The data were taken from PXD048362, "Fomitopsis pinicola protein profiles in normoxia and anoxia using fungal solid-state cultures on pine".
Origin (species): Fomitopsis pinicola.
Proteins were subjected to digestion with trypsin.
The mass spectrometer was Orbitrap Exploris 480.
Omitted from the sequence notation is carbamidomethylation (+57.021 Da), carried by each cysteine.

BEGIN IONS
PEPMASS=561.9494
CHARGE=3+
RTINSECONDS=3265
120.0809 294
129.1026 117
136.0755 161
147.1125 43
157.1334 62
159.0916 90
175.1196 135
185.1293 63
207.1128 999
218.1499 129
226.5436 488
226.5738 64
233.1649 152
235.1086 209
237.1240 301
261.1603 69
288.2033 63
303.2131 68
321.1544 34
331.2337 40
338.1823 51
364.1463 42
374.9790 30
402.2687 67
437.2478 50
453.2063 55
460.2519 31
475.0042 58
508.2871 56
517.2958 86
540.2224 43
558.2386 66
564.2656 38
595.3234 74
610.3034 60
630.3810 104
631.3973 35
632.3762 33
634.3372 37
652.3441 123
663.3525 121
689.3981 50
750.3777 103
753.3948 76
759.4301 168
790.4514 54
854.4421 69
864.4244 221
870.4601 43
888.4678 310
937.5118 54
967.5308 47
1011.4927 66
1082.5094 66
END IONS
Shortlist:
1) TYSLHDLTTGSAVYR	0.99
Elemental formula: C74H114N20O25 | Calculated mass: 1682.8264 Da | Cleavages seen: 10 of 14 | Precursor neutral mass: 1682.826 Da | Stretches of unproven order: T1-L4, H5-D6
Assignments: imm. Y = 136.0755, y1 = 175.1196, a2 = 237.1240, y2-NH3 = 321.1544, y2 = 338.1823, y3 = 437.2478, y4 = 508.2871, y5 = 595.3234, y11++ = 610.3034, y6-H2O = 634.3372, y6 = 652.3441, y7 = 753.3948, y8 = 854.4421, y9 = 967.5308
Likely co-fragmented peptide: SFEEIDAIAK (2+), giving y1 = 147.1125, y2 = 218.1499, b2 = 235.1086, y3 = 331.2337, y6 = 630.3810, y7 = 759.4301, y8 = 888.4678